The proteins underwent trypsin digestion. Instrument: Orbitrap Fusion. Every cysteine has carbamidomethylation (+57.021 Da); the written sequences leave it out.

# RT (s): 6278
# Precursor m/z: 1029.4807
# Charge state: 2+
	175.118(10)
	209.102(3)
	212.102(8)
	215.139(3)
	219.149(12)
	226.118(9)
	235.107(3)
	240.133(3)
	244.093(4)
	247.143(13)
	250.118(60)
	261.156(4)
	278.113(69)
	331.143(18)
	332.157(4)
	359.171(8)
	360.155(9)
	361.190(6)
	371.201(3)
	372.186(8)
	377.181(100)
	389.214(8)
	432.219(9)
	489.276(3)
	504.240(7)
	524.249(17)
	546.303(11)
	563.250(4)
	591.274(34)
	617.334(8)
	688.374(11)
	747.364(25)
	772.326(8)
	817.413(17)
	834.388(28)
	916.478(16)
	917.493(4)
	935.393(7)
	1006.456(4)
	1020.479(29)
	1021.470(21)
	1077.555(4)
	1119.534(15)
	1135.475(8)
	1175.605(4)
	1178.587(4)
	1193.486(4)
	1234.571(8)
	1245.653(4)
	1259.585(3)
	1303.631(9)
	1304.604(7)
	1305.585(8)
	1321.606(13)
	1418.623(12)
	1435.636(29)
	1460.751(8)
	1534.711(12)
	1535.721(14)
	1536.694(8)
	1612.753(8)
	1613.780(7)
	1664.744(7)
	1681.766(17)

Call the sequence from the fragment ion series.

With a charge of 2+, the precursor at m/z 1029.4807 amounts to 2056.947 Da as a neutral molecule.

y series, read from the C-terminus, starting from water plus a proton (19.018):
y2 261.156: +242.138 = maybe E + L/I, or K + N; order not shown
y3 389.214: +128.058 = Q
y4 504.240: +115.026 = D
y5 591.274: +87.034 = S
y? 747.364: +156.090 = maybe R, or G + V; order not shown
y? 834.388: +87.024 = S
y? 1020.479: +186.091 = W
y? 1119.534: +99.055 = V
y? 1234.571: +115.037 = D
y? 1321.606: +87.035 = S
y? 1435.636: +114.030 = N
y? 1534.711: +99.075 = V
y? 1681.766: +147.055 = F
Interval from the last y ion to the full peptide (MH+): 376.19 = a gap that this step does not resolve

b series, N-terminal end first, starting from the mass of a proton (1.007):
b2 278.113: +277.106 = maybe N + Y; order not shown
b3 377.181: +99.068 = V
b4 524.249: +147.068 = F

What the steps support is {277.106}VFVNSDVWS{156.090}SDQ{242.138}; they leave the rest open.

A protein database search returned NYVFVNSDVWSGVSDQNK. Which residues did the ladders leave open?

277.106 Da is NY, whose residues add up to 277.106.
156.090 Da is GV, whose residues add up to 156.090.
242.138 Da is NK, whose residues add up to 242.138.
Its calculated mass is 2056.949 Da, and the precursor gives 2056.947.

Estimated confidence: firm, 99%
Marked peaks: internal VF-CO at 219.149 | internal DQ at 244.093 | internal VF at 247.143 | a2 at 250.118 | y2 at 261.156 | b2 at 278.113 | b3-H2O at 359.171 | b3-NH3 at 360.155 | y3-H2O at 371.201 | y3-NH3 at 372.186 | b3 at 377.181 | y3 at 389.214 | y4 at 504.240 | b4 at 524.249 | y5 at 591.274 | y7 at 747.364 | y8 at 834.388 | y9 at 1020.479 | b9-NH3 at 1021.470 | y10 at 1119.534 | y11 at 1234.571 | y12 at 1321.606 | y13-NH3 at 1418.623 | y13 at 1435.636 | y14 at 1534.711 | y14 M+1 at 1535.721 | b14-H2O at 1536.694 | y15-NH3 at 1664.744 | y15 at 1681.766